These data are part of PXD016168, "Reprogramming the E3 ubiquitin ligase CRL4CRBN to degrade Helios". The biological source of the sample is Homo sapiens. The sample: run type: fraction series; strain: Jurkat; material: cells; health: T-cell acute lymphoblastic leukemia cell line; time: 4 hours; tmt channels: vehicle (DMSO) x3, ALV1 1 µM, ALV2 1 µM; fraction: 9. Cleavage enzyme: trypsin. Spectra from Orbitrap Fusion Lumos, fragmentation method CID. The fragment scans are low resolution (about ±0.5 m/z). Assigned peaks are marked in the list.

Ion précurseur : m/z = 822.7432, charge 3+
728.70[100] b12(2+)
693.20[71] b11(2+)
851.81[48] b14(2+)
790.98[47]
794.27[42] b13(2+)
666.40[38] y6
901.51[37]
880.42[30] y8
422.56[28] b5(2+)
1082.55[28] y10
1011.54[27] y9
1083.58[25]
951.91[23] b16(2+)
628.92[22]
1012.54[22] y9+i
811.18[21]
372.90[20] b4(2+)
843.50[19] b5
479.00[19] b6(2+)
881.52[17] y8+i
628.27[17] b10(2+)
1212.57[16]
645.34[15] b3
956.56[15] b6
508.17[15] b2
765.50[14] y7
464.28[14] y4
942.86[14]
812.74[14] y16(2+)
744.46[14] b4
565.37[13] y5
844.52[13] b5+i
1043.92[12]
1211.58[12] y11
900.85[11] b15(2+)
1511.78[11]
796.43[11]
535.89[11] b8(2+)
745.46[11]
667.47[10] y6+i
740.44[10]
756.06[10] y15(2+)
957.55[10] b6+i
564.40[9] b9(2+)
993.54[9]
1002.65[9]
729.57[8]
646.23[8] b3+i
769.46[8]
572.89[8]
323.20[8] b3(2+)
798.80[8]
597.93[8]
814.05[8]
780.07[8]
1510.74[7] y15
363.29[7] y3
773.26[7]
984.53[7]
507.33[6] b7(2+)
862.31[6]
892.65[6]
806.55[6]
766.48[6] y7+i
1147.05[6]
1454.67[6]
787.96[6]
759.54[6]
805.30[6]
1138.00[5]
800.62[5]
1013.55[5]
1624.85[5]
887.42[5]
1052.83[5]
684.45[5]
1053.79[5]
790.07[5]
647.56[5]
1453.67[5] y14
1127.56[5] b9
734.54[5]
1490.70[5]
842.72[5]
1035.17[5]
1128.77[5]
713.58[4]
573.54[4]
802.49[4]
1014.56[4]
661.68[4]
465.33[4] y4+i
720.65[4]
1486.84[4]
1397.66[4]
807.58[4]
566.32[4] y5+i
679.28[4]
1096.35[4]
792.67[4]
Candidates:
1) [TMT6plex]-YDHVVLGGGQEAMDVTTTSTR (prob. 99%)
Chemical formula: C101[13C]4H169N28[15N]O37S | Precursor mass error: +0.7 ppm | Backbone bonds with an ion: 17 of 20 | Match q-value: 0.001